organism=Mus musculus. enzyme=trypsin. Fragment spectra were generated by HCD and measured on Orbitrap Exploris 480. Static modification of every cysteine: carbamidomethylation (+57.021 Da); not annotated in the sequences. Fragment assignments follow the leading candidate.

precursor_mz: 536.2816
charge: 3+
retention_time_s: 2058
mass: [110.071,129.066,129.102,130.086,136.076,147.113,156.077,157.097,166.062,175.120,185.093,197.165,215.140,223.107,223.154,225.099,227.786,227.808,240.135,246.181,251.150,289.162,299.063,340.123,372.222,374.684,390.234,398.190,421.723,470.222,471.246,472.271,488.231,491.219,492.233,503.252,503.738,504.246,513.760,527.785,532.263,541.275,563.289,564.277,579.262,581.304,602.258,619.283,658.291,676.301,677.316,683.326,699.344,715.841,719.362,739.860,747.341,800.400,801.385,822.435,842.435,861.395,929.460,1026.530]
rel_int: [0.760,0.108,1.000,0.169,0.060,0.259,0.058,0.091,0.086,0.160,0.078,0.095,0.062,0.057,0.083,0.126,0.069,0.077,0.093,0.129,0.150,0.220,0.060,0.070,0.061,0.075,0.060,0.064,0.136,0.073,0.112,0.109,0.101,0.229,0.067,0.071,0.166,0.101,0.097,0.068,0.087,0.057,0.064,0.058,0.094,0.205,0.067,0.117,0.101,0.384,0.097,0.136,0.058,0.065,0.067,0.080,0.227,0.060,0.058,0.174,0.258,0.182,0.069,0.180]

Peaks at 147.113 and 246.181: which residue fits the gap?
Delta = 99.068; match: valine (V) (residue mass 99.068).

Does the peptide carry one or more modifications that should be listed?
The answer is no.

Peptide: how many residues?
It has 15 residues.

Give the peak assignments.
y1-H2O+ = 129.102 | immonium H = 110.071 | y1+ = 147.113 | y8+ = 842.435 | b5+ = 581.304 | y10+ = 1026.530 | y1-NH3+ = 130.086 | y8++ = 421.723 | y13++ = 683.326 | y2+ = 246.181 | y10++ = 513.760 | y14++ = 739.860 | b7-NH3++ = 374.684 | int(DSH) = 340.123 | y9+ = 929.460 | b5-H2O+ = 563.289 | b5-NH3+ = 564.277

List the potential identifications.
KIDSHPSPSHSSTVK 0.90
Likely also present: MRAESTANAGQSDNR/3 at m/z 536.58, with y1+ = 175.120 | y2+ = 289.162 | b4+ = 488.231 | y4+ = 491.219 | y5+ = 619.283 | y6+ = 676.301 | b7+ = 747.341